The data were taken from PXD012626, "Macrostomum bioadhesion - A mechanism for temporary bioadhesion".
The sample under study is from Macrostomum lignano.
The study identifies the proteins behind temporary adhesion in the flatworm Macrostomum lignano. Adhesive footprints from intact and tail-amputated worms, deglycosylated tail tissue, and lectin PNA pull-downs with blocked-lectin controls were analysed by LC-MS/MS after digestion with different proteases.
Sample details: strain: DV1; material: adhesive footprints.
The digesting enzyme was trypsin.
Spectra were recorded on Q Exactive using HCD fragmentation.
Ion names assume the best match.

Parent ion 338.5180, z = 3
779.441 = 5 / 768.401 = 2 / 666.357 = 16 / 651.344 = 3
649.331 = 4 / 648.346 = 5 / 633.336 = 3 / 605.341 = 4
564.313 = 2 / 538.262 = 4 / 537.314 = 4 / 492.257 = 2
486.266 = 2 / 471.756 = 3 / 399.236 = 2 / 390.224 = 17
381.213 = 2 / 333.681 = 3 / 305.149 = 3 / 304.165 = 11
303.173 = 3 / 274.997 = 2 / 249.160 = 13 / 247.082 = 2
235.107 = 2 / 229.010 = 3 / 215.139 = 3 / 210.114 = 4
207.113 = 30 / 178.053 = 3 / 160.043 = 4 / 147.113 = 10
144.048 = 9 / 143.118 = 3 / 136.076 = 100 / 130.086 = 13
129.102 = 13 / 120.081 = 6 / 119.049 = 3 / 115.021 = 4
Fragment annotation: 147.113 y1, 381.213 y3, 537.314 y4, 666.357 y5, 333.681 y5^2, 779.441 y6, 390.224 y6^2, 471.756 y7^2, 235.107 b2, 633.336 b5, 129.102 y1-18, 130.086 y1-17, 648.346 y5-18, 649.331 y5-17, 207.113 a2, 605.341 a5, 399.236 int(IER), 486.266 int(IERS), 120.081 Imm-F, 136.076 Imm-Y
Candidate sequences:
1. AYIERSFK	0.99
Mods: none
Monoisotopic mass: 1012.5342 Da
Error: -2.0 ppm
Share of listed intensity explained: 75%
Neutral mass: 1012.532 Da
Residues the ladder does not order: S6-F7